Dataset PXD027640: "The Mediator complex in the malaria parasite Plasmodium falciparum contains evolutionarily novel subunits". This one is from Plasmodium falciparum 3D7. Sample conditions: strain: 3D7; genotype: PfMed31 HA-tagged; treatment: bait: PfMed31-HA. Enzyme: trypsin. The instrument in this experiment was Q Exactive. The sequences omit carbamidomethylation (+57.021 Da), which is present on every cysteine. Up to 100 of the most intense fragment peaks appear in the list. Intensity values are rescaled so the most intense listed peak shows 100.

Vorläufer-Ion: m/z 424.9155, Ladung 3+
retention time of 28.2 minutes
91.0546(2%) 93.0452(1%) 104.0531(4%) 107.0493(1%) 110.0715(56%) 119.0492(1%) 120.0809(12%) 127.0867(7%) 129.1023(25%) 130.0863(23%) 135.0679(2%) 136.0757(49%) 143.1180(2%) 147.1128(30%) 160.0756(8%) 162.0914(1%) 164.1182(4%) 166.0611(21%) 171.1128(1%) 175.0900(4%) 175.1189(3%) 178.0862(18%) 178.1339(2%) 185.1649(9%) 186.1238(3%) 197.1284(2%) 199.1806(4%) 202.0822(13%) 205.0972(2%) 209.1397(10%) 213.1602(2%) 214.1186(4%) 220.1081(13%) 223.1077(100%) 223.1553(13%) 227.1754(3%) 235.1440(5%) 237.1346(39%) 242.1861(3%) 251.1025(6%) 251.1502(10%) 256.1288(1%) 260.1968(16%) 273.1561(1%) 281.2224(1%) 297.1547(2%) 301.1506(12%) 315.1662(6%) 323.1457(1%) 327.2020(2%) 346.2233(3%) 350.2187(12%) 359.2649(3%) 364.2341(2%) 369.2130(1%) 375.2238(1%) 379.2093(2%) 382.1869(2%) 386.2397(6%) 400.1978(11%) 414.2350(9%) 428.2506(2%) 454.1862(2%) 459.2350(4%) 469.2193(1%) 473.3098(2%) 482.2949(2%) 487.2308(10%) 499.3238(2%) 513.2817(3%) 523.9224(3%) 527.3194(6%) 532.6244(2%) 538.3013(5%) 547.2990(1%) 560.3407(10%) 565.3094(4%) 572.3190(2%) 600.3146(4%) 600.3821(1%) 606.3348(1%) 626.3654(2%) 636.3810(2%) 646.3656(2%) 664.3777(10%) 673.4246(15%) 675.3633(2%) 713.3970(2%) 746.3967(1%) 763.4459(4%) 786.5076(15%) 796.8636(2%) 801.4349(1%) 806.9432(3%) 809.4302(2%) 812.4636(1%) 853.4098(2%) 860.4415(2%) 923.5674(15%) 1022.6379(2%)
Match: SYVHILSNVIK (confidence 0.99)
PTMs: none | Calculated mass: 1271.7238 Da | Precursor error: +0.7 ppm | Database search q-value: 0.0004 | Organism: Plasmodium falciparum | Measured neutral mass: 1271.725 Da | Residues whose order the peaks leave open: S1-Y2
Explained peaks: a2 (223.1077), immonium H (110.0715), immonium Y (136.0757), internal-VH (237.1346), y1 (147.1128), y1-H2O (129.1023), y1-NH3 (130.0863), y2 (260.1968), y8 (923.5674), y6 (673.4246), y7 (786.5076), internal-SN (202.0822), internal-HI-CO (223.1553), internal-VHI (350.2187), internal-SNV (301.1506), internal-YVH (400.1978), b4 (487.2308), internal-HI (251.1502), internal-VH-CO (209.1397), y5 (560.3407), internal-VI-CO (185.1649), internal-LSNV (414.2350), b2 (251.1025), internal-LSN (315.1662), b5 (600.3146), a4 (459.2350), internal-NV (214.1186), internal-IL-CO (199.1806), y3 (359.2649), internal-YVHI (513.2817), internal-IL (227.1754), internal-NV-CO (186.1238), y2-H2O (242.1861), internal-VI (213.1602), y4 (473.3098), a5 (572.3190), b6 (713.3970), internal-ILSN (428.2506), internal-HIL (364.2341), y9 (1022.6379), internal-LSN-H2O (297.1547), internal-NVI (327.2020), b4-H2O (469.2193)